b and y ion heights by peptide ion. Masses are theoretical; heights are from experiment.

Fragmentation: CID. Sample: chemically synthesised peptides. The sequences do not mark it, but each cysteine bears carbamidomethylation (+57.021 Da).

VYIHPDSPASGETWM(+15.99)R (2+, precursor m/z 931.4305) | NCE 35
263.14 1 [b(2)]
322.15 1 [y(2)]
376.22 1 [b(3)]
455.23 1 [b(8)^2]
513.28 36 [b(4)]
525.74 1 [y(9)^2]
609.28 5 [y(4)]
610.33 3 [b(5)]
627.29 1 [b(12)^2]
675.29 4 [y(12)^2]
677.82 1 [b(13)^2]
725.36 22 [b(6)]
738.32 2 [y(5)]
743.82 27 [y(13)^2]
795.35 3 [y(6)]
800.36 10 [y(14)^2]
812.39 6 [b(7)]
844.37 4 [b(15)^2]
882.38 6 [y(7)]
909.45 6 [b(8)]
953.41 1 [y(8)]
980.48 2 [b(9)]
1050.47 11 [y(9)]
1067.52 1 [b(10)]
1124.54 1 [b(11)]
1137.50 32 [y(10)]
1252.53 7 [y(11)]
1253.58 7 [b(12)]
1349.58 100 [y(12)]
1354.63 1 [b(13)]
1486.64 4 [y(13)]
1599.72 1 [y(14)]

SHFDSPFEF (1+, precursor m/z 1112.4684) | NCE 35
372.17 4 [b(3)]
442.20 1 [y(3)]
487.19 9 [b(4)]
539.25 16 [y(4)]
574.23 36 [b(5)]
626.28 13 [y(5)]
671.28 4 [b(6)]
741.31 2 [y(6)]
818.35 16 [b(7)]
888.38 12 [y(7)]
947.39 100 [b(8)]
1025.44 3 [y(8)]

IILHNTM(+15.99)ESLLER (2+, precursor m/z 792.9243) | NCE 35
227.18 1 [b(2)]
304.16 3 [y(2)]
340.26 2 [b(3)]
417.25 7 [y(3)]
420.23 1 [b(7)^2]
447.22 1 [y(7)^2]
477.32 14 [b(4)]
528.26 1 [b(9)^2]
530.33 5 [y(4)]
554.77 1 [y(9)^2]
591.36 36 [b(5)]
617.36 13 [y(5)]
623.30 48 [y(10)^2]
641.35 1 [b(11)^2]
679.84 100 [y(11)^2]
692.41 4 [b(6)]
705.87 1 [b(12)^2]
736.38 11 [y(12)^2]
746.40 8 [y(6)]
839.44 2 [b(7)]
893.44 7 [y(7)]
968.49 6 [b(8)]
994.49 22 [y(8)]
1055.52 3 [b(9)]
1108.53 55 [y(9)]
1168.60 4 [b(10)]
1245.59 17 [y(10)]
1281.69 4 [b(11)]
1358.67 7 [y(11)]
1410.73 5 [b(12)]
1471.76 1 [y(12)]

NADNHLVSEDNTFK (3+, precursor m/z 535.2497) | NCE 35
186.09 6 [b(2)]
255.14 1 [y(4)^2]
294.18 1 [y(2)]
301.11 1 [b(3)]
333.15 7 [b(6)^2]
377.17 2 [y(6)^2]
382.69 10 [b(7)^2]
395.23 1 [y(3)]
415.16 1 [b(4)]
420.69 13 [y(7)^2]
426.20 5 [b(8)^2]
470.22 4 [y(8)^2]
490.73 6 [b(9)^2]
509.27 11 [y(4)]
526.77 12 [y(9)^2]
548.24 1 [b(10)^2]
552.22 2 [b(5)]
595.30 3 [y(10)^2]
605.26 1 [b(11)^2]
624.30 8 [y(5)]
652.32 7 [y(11)^2]
665.30 5 [b(6)]
709.83 100 [y(12)^2]
729.32 5 [b(13)^2]
745.35 23 [y(13)^2]
764.37 4 [b(7)]
840.37 25 [y(7)]
851.40 1 [b(8)]
939.44 7 [y(8)]
1052.53 1 [y(9)]
1310.56 1 [b(12)]

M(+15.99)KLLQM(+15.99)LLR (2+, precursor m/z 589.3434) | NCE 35
175.12 9 [y(1)]
276.14 33 [b(2)]
288.20 13 [y(2)]
389.20 45 [b(6)^2]
389.22 45 [b(3)]
395.24 2 [y(6)^2]
401.29 14 [y(3)]
445.75 5 [b(7)^2]
451.78 4 [y(7)^2]
502.29 38 [b(8)^2]
502.31 38 [b(4)]
515.83 14 [y(8)^2]
548.32 45 [y(4)]
630.36 9 [b(5)]
676.38 66 [y(5)]
777.40 6 [b(6)]
789.47 100 [y(6)]
890.48 8 [b(7)]
902.55 89 [y(7)]
1003.57 20 [b(8)]
1030.64 13 [y(8)]

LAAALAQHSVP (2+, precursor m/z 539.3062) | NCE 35
185.13 1 [b(2)]
215.14 1 [y(2)]
256.17 1 [b(3)]
284.15 1 [y(5)^2]
302.17 1 [y(3)]
327.20 1 [b(4)]
376.21 1 [y(7)^2]
388.72 1 [b(8)^2]
432.24 2 [b(9)^2]
439.23 1 [y(4)]
440.29 1 [b(5)]
447.25 1 [y(9)^2]
481.77 40 [b(10)^2]
482.76 2 [y(10)^2]
511.32 2 [b(6)]
567.29 1 [y(5)]
638.33 1 [y(6)]
639.38 1 [b(7)]
751.41 1 [y(7)]
776.44 1 [b(8)]
822.45 1 [y(8)]
863.47 2 [b(9)]
893.48 1 [y(9)]
962.54 100 [b(10)]
964.52 3 [y(10)]

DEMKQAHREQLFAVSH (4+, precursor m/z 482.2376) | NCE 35
156.08 22 [y(1)]
171.59 1 [y(3)^2]
207.11 3 [y(4)^2]
243.11 12 [y(2)]
245.08 10 [b(2)]
280.64 8 [y(5)^2]
280.79 8 [b(7)^3]
316.64 2 [b(5)^2]
337.19 2 [y(6)^2]
342.18 12 [y(3)]
352.16 3 [b(6)^2]
362.86 1 [y(9)^3]
375.84 5 [b(9)^3]
376.12 5 [b(3)]
401.22 2 [y(7)^2]
413.21 50 [y(4)]
418.53 20 [b(10)^3]
432.23 9 [y(11)^3]
456.22 24 [b(11)^3]
498.74 1 [b(8)^2]
504.21 3 [b(4)]
505.25 14 [b(12)^3]
517.61 16 [y(13)^3]
528.92 9 [b(13)^3]
543.79 11 [y(9)^2]
560.28 24 [y(5)]
561.29 100 [y(14)^3]
563.26 6 [b(9)^2]
590.96 13 [b(15)^3]
604.31 5 [y(15)^3]
612.32 10 [y(10)^2]
627.29 38 [b(10)^2]
632.27 3 [b(5)]
647.84 5 [y(11)^2]
673.37 3 [y(6)]
683.83 77 [b(11)^2]
703.31 4 [b(6)]
711.87 6 [y(12)^2]
757.36 6 [b(12)^2]
775.91 1 [y(13)^2]
792.88 9 [b(13)^2]
801.43 1 [y(7)]
840.37 1 [b(7)]
841.43 1 [y(14)^2]
842.42 8 [b(14)^2]
930.47 1 [y(8)]
1125.51 1 [b(9)]

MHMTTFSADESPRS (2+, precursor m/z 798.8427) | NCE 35
262.15 1 [y(2)]
269.11 42 [b(2)]
359.20 10 [y(3)]
381.17 5 [y(7)^2]
400.15 35 [b(3)]
446.24 24 [y(4)]
454.19 1 [b(8)^2]
498.23 1 [y(9)^2]
501.19 11 [b(4)]
575.28 38 [y(5)]
576.23 8 [b(10)^2]
599.27 2 [y(11)^2]
602.24 12 [b(5)]
664.79 2 [y(12)^2]
668.27 2 [b(12)^2]
690.31 19 [y(6)]
733.32 29 [y(13)^2]
746.32 16 [b(13)^2]
749.31 24 [b(6)]
761.34 22 [y(7)]
836.34 8 [b(7)]
848.37 60 [y(8)]
907.38 9 [b(8)]
995.44 59 [y(9)]
1022.41 24 [b(9)]
1096.49 47 [y(10)]
1151.45 21 [b(10)]
1197.54 73 [y(11)]
1238.48 13 [b(11)]
1328.58 100 [y(12)]
1335.53 1 [b(12)]
1465.64 1 [y(13)]

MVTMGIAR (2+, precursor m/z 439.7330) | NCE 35
175.12 16 [y(1)]
231.12 27 [b(2)]
246.16 4 [y(2)]
274.15 1 [y(5)^2]
324.68 4 [y(6)^2]
332.16 9 [b(3)]
359.24 4 [y(3)]
374.21 2 [y(7)^2]
416.26 22 [y(4)]
463.20 3 [b(4)]
520.23 1 [b(5)]
547.30 13 [y(5)]
633.31 2 [b(6)]
648.35 100 [y(6)]
704.35 1 [b(7)]
747.42 7 [y(7)]

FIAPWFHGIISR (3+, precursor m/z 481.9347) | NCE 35
175.12 1 [y(1)]
261.16 13 [b(2)]
262.15 2 [y(2)]
273.17 1 [y(5)^2]
332.20 4 [b(3)]
341.70 1 [y(6)^2]
375.24 1 [y(3)]
415.24 1 [y(7)^2]
429.25 1 [b(4)]
450.23 1 [b(7)^2]
488.32 1 [y(4)]
508.28 2 [y(8)^2]
535.28 1 [b(9)^2]
545.34 1 [y(5)]
556.80 14 [y(9)^2]
592.32 100 [y(10)^2]
615.33 1 [b(5)]
635.34 1 [b(11)^2]
648.86 3 [y(11)^2]
682.40 1 [y(6)]
762.40 1 [b(6)]
829.47 1 [y(7)]
899.46 1 [b(7)]
956.48 1 [b(8)]
1015.55 1 [y(8)]
1069.56 1 [b(9)]
1182.65 1 [b(10)]
1183.64 1 [y(10)]

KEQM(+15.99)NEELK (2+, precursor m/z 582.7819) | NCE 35
258.14 10 [b(2)]
260.20 63 [y(2)]
389.24 17 [y(3)]
390.18 8 [y(6)^2]
453.19 3 [b(7)^2]
454.21 9 [y(7)^2]
518.73 39 [y(8)^2]
533.24 22 [b(4)]
632.33 10 [y(5)]
647.28 2 [b(5)]
776.32 32 [b(6)]
779.36 33 [y(6)]
905.37 100 [b(7)]
907.42 41 [y(7)]
1018.45 70 [b(8)]
1036.46 65 [y(8)]